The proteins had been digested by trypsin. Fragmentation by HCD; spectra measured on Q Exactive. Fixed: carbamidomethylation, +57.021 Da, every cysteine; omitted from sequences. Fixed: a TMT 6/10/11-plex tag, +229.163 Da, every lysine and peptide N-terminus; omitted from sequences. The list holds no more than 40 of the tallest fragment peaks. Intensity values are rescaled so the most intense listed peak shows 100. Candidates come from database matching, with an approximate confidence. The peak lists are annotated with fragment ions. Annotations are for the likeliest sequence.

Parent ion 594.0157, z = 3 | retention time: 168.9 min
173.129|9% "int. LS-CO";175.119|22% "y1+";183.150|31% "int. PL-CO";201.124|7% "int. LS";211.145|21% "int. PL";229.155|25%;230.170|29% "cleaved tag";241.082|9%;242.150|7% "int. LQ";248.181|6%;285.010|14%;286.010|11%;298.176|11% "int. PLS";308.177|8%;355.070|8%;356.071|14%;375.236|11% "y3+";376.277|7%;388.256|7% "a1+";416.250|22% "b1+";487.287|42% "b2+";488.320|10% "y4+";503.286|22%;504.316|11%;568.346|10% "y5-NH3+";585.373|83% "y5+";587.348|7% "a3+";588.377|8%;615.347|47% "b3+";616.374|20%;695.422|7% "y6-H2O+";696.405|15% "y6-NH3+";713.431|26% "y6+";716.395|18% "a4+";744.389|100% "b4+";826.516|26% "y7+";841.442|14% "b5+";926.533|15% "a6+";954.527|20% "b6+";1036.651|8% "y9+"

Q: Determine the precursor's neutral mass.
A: Neutral mass = 3 × (m/z − 1.00728) = 1779.025 Da.

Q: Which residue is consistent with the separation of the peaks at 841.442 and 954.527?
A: gap=113.085; residue=leucine or isoleucine (L/I); residue mass=113.084

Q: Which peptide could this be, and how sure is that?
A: WAQEPLLQPLSLR (prob. 99%)

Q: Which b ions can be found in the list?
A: b1, b2, b3, b4, b5 and b6.

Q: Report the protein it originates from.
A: UPF0764 protein C16orf89 (C16orf89, Q6UX73), residues 79 to 91.

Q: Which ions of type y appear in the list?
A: y1, y3, y4, y5, y6, y7 and y9.

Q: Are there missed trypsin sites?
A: There are none.